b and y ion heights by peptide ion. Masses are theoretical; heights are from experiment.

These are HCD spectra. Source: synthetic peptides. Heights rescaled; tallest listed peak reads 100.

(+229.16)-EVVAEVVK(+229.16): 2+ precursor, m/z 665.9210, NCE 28
	359.213 / 100 "b1"
	376.276 / 100 "y1"
	458.281 / 100 "b2"
	475.344 / 69 "y2"
	557.350 / 85 "b3"
	574.413 / 56 "y3"
	628.387 / 56 "b4"
	703.455 / 42 "y4"
	757.429 / 68 "b5"
	774.492 / 82 "y5"
	856.498 / 52 "b6"
	873.561 / 68 "y6"
	955.566 / 30 "b7"
	972.629 / 37 "y7"

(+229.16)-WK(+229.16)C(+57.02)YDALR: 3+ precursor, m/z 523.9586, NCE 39
	175.119 / 43 "y1"
	288.203 / 2 "y2"
	359.240 / 45 "y3"
	387.257 / 9 "b2(2+)"
	416.250 / 5 "b1"
	467.273 / 9 "b3(2+)"
	474.267 / 4 "y4"
	548.804 / 6 "b4(2+)"
	577.813 / 9 "y7(2+)"
	606.318 / 100 "b5(2+)"
	637.330 / 3 "y5"
	641.836 / 29 "b6(2+)"
	698.378 / 11 "b7(2+)"
	797.361 / 5 "y6"
	1211.628 / 1 "b5"

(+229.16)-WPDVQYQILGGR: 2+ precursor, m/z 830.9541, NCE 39
	175.119 / 19 "y1"
	232.140 / 4 "y2"
	289.162 / 13 "y3"
	402.246 / 14 "y4"
	416.250 / 100 "b1"
	515.330 / 10 "y5"
	623.333 / 2 "y11(2+)"
	628.329 / 44 "b3"
	643.389 / 9 "y6"
	727.398 / 14 "b4"
	806.452 / 11 "y7"
	855.456 / 26 "b5"
	934.510 / 10 "y8"
	1018.520 / 8 "b6"
	1033.579 / 58 "y9"
	1146.578 / 9 "b7"
	1148.606 / 6 "y10"
	1245.659 / 80 "y11"
	1259.662 / 3 "b8"
	1372.746 / 1 "b9"
	1486.789 / 3 "b11"

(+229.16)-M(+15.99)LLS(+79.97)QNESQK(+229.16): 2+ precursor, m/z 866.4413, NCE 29
	376.276 / 17 "y1"
	377.206 / 11 "b1"
	490.290 / 10 "b2"
	504.334 / 6 "y2"
	591.366 / 11 "y3"
	603.374 / 8 "b3"
	720.409 / 6 "y4"
	834.452 / 100 "y5"
	962.510 / 10 "y6"
	1129.509 / 2 "y7"

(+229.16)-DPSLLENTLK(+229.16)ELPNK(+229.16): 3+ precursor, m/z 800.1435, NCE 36
	345.197 / 100 "b1"
	376.276 / 19 "y1"
	490.319 / 5 "y2"
	529.282 / 10 "b3"
	587.371 / 95 "y3"
	593.882 / 10 "y6(2+)"
	642.366 / 19 "b4"
	650.424 / 10 "y7(2+)"
	700.456 / 29 "y4"
	700.948 / 10 "y8(2+)"
	755.450 / 14 "b5"
	757.969 / 14 "y9(2+)"
	785.466 / 33 "b10(2+)"
	822.490 / 10 "y10(2+)"
	829.498 / 19 "y5"
	849.988 / 52 "b11(2+)"
	879.032 / 10 "y11(2+)"
	884.493 / 14 "b6"
	906.530 / 38 "b12(2+)"
	998.536 / 10 "b7"
	1012.077 / 5 "b14(2+)"
	1027.617 / 67 "y14(2+)"
	1099.583 / 10 "b8"
	1186.756 / 10 "y6"
	1212.667 / 5 "b9"

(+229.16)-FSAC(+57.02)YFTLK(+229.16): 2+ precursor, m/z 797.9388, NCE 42
	376.276 / 100 "y1"
	377.239 / 69 "b1"
	464.271 / 61 "b2"
	489.360 / 40 "y2"
	535.308 / 38 "b3"
	590.407 / 33 "y3"
	695.338 / 54 "b4"
	737.476 / 20 "y4"
	858.402 / 30 "b5"
	900.539 / 9 "y5"
	1005.470 / 19 "b6"
	1060.570 / 5 "y6"
	1106.518 / 10 "b7"
	1131.607 / 4 "y7"
	1218.639 / 5 "y8"
	1219.602 / 4 "b8"

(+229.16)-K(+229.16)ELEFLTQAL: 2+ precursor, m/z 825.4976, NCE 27
	132.102 / 3 "y1"
	203.139 / 2 "y2"
	331.198 / 7 "y3"
	432.245 / 7 "y4"
	545.329 / 1 "y5"
	553.337 / 12 "b5(2+)"
	587.428 / 2 "b1"
	609.879 / 30 "b6(2+)"
	660.402 / 32 "b7(2+)"
	692.398 / 2 "y6"
	724.432 / 80 "b8(2+)"
	759.950 / 100 "b9(2+)"
	829.555 / 2 "b3"
	958.597 / 4 "b4"
	1105.666 / 4 "b5"
	1218.750 / 7 "b6"
	1319.797 / 4 "b7"

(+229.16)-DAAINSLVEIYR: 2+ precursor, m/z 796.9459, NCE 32
	175.119 / 78 "y1"
	338.182 / 20 "y2"
	345.197 / 100 "b1"
	416.234 / 53 "b2"
	451.266 / 70 "y3"
	487.271 / 82 "b3"
	580.309 / 14 "y4"
	600.355 / 59 "b4"
	679.377 / 13 "y5"
	714.398 / 31 "b5"
	792.461 / 13 "y6"
	801.430 / 46 "b6"
	879.493 / 23 "y7"
	914.514 / 56 "b7"
	993.536 / 63 "y8"
	1013.583 / 40 "b8"
	1106.620 / 45 "y9"
	1142.625 / 80 "b9"
	1177.658 / 47 "y10"
	1248.695 / 77 "y11"
	1255.710 / 29 "b10"
	1418.773 / 21 "b11"

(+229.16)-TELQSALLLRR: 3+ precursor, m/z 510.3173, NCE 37
	166.114 / 2 "y2(2+)"
	175.119 / 93 "y1"
	222.656 / 4 "y3(2+)"
	279.198 / 11 "y4(2+)"
	331.218 / 17 "b1"
	335.740 / 11 "y5(2+)"
	371.258 / 8 "y6(2+)"
	414.774 / 11 "y7(2+)"
	444.304 / 20 "y3"
	460.260 / 100 "b2"
	478.804 / 6 "y8(2+)"
	535.346 / 29 "y9(2+)"
	557.388 / 26 "y4"
	573.345 / 89 "b3"
	599.867 / 11 "y10(2+)"
	670.472 / 17 "y5"
	677.916 / 46 "b10(2+)"
	701.403 / 43 "b4"
	741.509 / 7 "y6"
	788.435 / 26 "b5"
	828.541 / 14 "y7"
	859.472 / 38 "b6"
	956.600 / 3 "y8"
	972.556 / 20 "b7"
	1069.684 / 3 "y9"
	1085.640 / 6 "b8"
	1198.727 / 7 "y10"

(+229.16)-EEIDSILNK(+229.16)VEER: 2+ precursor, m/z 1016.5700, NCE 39
	175.119 / 64 "y1"
	304.162 / 69 "y2"
	359.213 / 65 "b1"
	433.204 / 13 "y3"
	488.255 / 97 "b2"
	502.290 / 2 "y6(2+)"
	532.273 / 11 "y4"
	558.832 / 3 "y7(2+)"
	601.339 / 27 "b3"
	658.890 / 56 "y9(2+)"
	716.366 / 100 "b4"
	750.937 / 12 "b9(2+)"
	772.946 / 7 "y11(2+)"
	800.472 / 8 "b10(2+)"
	803.398 / 33 "b5"
	837.467 / 7 "y12(2+)"
	864.993 / 10 "b11(2+)"
	889.530 / 12 "y5"
	916.482 / 21 "b6"
	929.514 / 18 "b12(2+)"
	1003.573 / 13 "y6"
	1029.567 / 12 "b7"
	1116.657 / 17 "y7"
	1143.609 / 7 "b8"
	1229.741 / 7 "y8"
	1316.774 / 39 "y9"
	1431.800 / 7 "y10"
	1500.867 / 5 "b9"
	1544.885 / 6 "y11"
	1673.927 / 5 "y12"
	1728.978 / 3 "b11"

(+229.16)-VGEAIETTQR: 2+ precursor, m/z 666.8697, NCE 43
	175.119 / 87 "y1"
	303.178 / 15 "y2"
	329.239 / 38 "b1"
	386.260 / 18 "b2"
	404.225 / 9 "y3"
	505.273 / 42 "y4"
	515.303 / 67 "b3"
	586.340 / 100 "b4"
	634.315 / 8 "y5"
	699.424 / 49 "b5"
	747.400 / 8 "y6"
	818.437 / 21 "y7"
	828.466 / 34 "b6"
	929.514 / 5 "b7"
	947.479 / 5 "y8"
	1004.501 / 27 "y9"
	1158.620 / 10 "b9"

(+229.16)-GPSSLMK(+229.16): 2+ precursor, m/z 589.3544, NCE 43
	287.192 / 77 "b1"
	376.276 / 100 "y1"
	384.244 / 4 "b2"
	471.276 / 24 "b3"
	507.316 / 68 "y2"
	558.308 / 72 "b4"
	620.400 / 26 "y3"
	671.393 / 50 "b5"
	707.432 / 19 "y4"
	794.464 / 15 "y5"
	802.433 / 26 "b6"
	891.517 / 35 "y6"

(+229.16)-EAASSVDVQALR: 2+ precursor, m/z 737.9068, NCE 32
	175.119 / 37 "y1"
	359.213 / 37 "b1"
	430.250 / 21 "b2"
	501.287 / 21 "b3"
	586.367 / 100 "y5"
	588.319 / 11 "b4"
	675.351 / 11 "b5"
	701.394 / 5 "y6"
	774.419 / 11 "b6"
	887.495 / 5 "y8"
	889.446 / 68 "b7"
	974.527 / 11 "y9"
	988.515 / 11 "b8"
	1045.564 / 11 "y10"
	1116.601 / 32 "y11"
	1187.611 / 11 "b10"
	1300.695 / 5 "b11"

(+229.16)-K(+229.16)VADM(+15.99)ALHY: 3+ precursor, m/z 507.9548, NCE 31
	182.081 / 4 "y1"
	294.218 / 2 "b1(2+)"
	319.140 / 38 "y2"
	343.752 / 2 "b2(2+)"
	379.270 / 2 "b3(2+)"
	436.784 / 44 "b4(2+)"
	510.302 / 35 "b5(2+)"
	545.820 / 100 "b6(2+)"
	602.362 / 78 "b7(2+)"
	650.297 / 1 "y5"
	670.892 / 2 "b8(2+)"